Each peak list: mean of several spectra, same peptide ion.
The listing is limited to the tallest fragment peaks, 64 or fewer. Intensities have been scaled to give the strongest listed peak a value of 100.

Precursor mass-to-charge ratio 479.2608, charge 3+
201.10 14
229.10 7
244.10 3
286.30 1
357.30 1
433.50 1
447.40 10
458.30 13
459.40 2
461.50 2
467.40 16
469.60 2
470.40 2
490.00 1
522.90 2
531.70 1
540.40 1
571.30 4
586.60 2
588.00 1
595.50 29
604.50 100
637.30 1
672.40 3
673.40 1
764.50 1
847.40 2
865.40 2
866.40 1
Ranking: {"DIYKDETLTIPK": 0.99}
Formula: C65H106N14O22
Theoretical neutral mass: 1434.7606 Da
From protein: Large ribosomal subunit protein uL6A (rpl901, Q10232)
Residues: 4-15
Organism: Schizosaccharomyces pombe
Peak labels:
201.10 14 a2
229.10 7 b2
244.10 3 y2
286.30 1 ?
357.30 1 ?
433.50 1 ?
447.40 10 ?
458.30 13 y4
459.40 2 y4 iso1
461.50 2 ?
467.40 16 ?
469.60 2 ?
470.40 2 ?
490.00 1 ?
522.90 2 ?
531.70 1 ?
540.40 1 ?
571.30 4 y5
586.60 2 ?
588.00 1 ?
595.50 29 y10-18(2+)
604.50 100 y10(2+)
637.30 1 ?
672.40 3 y6
673.40 1 y6 iso1
764.50 1 ?
847.40 2 ?
865.40 2 b7
866.40 1 b7 iso1

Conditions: The origin of the sample is Schizosaccharomyces pombe. Tandem mass spectra were obtained by CID. Fragment masses are of low resolution, good to about 0.5 m/z.